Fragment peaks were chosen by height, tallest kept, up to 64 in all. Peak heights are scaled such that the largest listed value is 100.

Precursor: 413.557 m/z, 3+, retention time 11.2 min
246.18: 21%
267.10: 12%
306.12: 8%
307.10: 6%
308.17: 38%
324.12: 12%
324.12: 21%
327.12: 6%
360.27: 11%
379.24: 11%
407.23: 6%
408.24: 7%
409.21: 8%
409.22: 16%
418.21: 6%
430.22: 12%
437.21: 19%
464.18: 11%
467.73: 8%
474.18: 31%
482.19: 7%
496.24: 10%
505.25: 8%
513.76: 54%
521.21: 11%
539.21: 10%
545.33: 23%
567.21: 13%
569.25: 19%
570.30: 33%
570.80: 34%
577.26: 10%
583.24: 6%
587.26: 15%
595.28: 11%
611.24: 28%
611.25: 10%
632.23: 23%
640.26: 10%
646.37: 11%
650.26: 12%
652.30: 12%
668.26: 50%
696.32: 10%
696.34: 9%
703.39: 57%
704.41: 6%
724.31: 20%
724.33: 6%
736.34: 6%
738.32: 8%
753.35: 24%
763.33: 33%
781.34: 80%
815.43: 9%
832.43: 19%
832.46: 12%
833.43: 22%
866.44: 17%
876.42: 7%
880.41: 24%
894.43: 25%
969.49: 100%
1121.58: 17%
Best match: VLGHEGTGEIVK
Estimated probability: 99%
Chemical formula: C54H91N15O18 | Calculated monoisotopic mass: 1237.6667 Da | Matched intensity: 42% | Cleavages seen: 9 of 11 | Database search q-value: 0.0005 | Precursor neutral mass: 1237.649 Da
Peak labels:
246.18: 21% "y2+"
267.10: 12% "?"
306.12: 8% "int. GHE-H2O"
307.10: 6% "?"
308.17: 38% "int. LGH"
324.12: 12% "?"
324.12: 21% "int. GHE"
327.12: 6% "?"
360.27: 11% "?"
379.24: 11% "a4+"
407.23: 6% "b4+"
408.24: 7% "?"
409.21: 8% "?"
409.22: 16% "?"
418.21: 6% "?"
430.22: 12% "?"
437.21: 19% "int. LGHE"
464.18: 11% "?"
467.73: 8% "?"
474.18: 31% "?"
482.19: 7% "?"
496.24: 10% "?"
505.25: 8% "y10-NH3++"
513.76: 54% "y10++"
521.21: 11% "?"
539.21: 10% "?"
545.33: 23% "y5+"
567.21: 13% "?"
569.25: 19% "?"
570.30: 33% "y11++"
570.80: 34% "y11++ 13C"
577.26: 10% "?"
583.24: 6% "?"
587.26: 15% "?"
595.28: 11% "?"
611.24: 28% "?"
611.25: 10% "?"
632.23: 23% "?"
640.26: 10% "?"
646.37: 11% "y6+"
650.26: 12% "?"
652.30: 12% "?"
668.26: 50% "?"
696.32: 10% "?"
696.34: 9% "?"
703.39: 57% "y7+"
704.41: 6% "?"
724.31: 20% "?"
724.33: 6% "?"
736.34: 6% "?"
738.32: 8% "?"
753.35: 24% "?"
763.33: 33% "?"
781.34: 80% "?"
815.43: 9% "?"
832.43: 19% "y8+"
832.46: 12% "?"
833.43: 22% "?"
866.44: 17% "?"
876.42: 7% "?"
880.41: 24% "b9+"
894.43: 25% "?"
969.49: 100% "y9+"
1121.58: 17% "y11-H2O+"

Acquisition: The digesting enzyme was trypsin.